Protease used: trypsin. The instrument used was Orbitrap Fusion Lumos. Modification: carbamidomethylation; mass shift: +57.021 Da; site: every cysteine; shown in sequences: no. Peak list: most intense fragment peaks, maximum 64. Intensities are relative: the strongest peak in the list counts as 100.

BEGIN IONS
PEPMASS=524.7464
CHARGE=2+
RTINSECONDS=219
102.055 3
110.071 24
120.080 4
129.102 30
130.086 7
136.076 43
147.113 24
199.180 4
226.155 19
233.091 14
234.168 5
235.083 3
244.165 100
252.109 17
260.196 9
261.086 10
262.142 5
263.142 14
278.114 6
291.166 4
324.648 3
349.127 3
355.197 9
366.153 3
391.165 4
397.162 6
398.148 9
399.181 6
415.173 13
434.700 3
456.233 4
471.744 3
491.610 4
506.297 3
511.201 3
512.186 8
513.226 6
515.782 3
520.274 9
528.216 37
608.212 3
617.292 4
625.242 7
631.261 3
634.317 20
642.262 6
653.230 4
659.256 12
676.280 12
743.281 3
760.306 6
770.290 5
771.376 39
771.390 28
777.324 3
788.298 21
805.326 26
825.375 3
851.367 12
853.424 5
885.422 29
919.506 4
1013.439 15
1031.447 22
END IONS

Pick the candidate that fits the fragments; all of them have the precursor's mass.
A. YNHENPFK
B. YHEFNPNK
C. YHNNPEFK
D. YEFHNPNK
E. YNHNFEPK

E, sequence YNHNFEPK. b and y ions matched: 6 for A, 2 for B, 5 for C, 2 for D and 10 for E.

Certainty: firm
Ions assigned: 102.055: imm. E, 110.071: imm. H, 120.080: imm. F, 129.102: y1-H2O, 130.086: y1-NH3, 136.076: imm. Y, 147.113: y1, 226.155: y2-H2O, 244.165: y2, 252.109: internal-NH, 261.086: b2-NH3, 278.114: b2, 355.197: y3-H2O, 366.153: internal-NHN, 397.162: b3-H2O, 398.148: b3-NH3, 415.173: b3, 434.700: y7-NH3(2+), 511.201: b4-H2O, 512.186: b4-NH3, 520.274: y4, 528.216: internal-HNFE, 617.292: y5-NH3, 634.317: y5, 659.256: b5-NH3, 676.280: b5, 771.376: y6, 788.298: b6-NH3, 805.326: b6, 885.422: y7